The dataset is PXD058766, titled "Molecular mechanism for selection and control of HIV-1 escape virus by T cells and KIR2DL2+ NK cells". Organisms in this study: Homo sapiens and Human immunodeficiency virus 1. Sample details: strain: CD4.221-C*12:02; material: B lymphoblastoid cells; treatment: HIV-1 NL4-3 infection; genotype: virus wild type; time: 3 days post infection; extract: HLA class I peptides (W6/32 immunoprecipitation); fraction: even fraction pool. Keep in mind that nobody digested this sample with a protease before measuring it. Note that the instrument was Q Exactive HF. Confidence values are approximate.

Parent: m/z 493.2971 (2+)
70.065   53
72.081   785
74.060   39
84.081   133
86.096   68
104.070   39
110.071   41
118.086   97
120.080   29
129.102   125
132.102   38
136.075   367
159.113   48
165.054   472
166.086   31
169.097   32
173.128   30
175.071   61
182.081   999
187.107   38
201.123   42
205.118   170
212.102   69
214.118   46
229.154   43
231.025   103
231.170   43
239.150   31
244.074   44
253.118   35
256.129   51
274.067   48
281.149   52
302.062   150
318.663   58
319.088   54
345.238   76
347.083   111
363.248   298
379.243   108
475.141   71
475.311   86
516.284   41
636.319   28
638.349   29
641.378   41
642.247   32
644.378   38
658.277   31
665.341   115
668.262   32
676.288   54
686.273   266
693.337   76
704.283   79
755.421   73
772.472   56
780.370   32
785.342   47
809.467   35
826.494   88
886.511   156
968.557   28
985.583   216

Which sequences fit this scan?
VNKKPGMVL 0.99

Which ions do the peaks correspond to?
72.08 [immonium V] | 985.58 [parent] | 886.51 [y8] | 84.08 [immonium K-NH3] | 755.42 [b7] | 86.10 [immonium L/I] | 772.47 [y7] | 70.07 [immonium P] | 214.12 [b2] | 231.17 [y2] | 516.28 [y5] | 132.10 [y1] | 644.38 [y6]

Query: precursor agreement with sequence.
+0.6 ppm, based on a calculated m/z of 493.2968.

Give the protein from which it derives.
Zinc finger protein 518A (ZNF518A, Q6AHZ1, Homo sapiens), residues 972 to 980.

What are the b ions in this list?
b2 and b7.